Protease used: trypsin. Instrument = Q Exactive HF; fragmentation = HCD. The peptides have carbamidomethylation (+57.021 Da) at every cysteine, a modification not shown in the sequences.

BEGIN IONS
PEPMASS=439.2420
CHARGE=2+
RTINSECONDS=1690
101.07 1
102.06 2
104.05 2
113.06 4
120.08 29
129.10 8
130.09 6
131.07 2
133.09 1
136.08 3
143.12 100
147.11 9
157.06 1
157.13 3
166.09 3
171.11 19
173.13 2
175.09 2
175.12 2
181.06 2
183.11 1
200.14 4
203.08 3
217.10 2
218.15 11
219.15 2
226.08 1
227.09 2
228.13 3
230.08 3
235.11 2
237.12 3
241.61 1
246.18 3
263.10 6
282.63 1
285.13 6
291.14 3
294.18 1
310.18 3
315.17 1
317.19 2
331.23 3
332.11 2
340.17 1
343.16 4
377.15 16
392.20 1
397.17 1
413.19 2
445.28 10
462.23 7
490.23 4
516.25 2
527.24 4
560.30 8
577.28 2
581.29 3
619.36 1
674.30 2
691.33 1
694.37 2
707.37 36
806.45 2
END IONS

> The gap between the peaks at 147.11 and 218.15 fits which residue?
gap=71.04; residue=alanine (A); residue mass=71.04

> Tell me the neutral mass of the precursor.
Take the m/z, subtract 1.00728, multiply what remains by 2, and you get 876.469 Da.

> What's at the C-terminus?
Lysine [K].

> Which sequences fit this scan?
1. AVFDNLAK [confident, 99%]

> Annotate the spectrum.
y1 (147.11) | y2 (218.15) | y3 (331.23) | y4 (445.28) | y5 (560.30) | y6 (707.37) | y7 (806.45) | b2 (171.11) | y1-18 (129.10) | y1-17 (130.09) | y2-18 (200.14) | a2 (143.12) | internal NL (228.13) | internal DN (230.08) | internal FD-28 (235.11) | internal FD (263.10) | internal DNL (343.16) | internal FDN (377.15) | internal FDNL (490.23) | immonium F (120.08)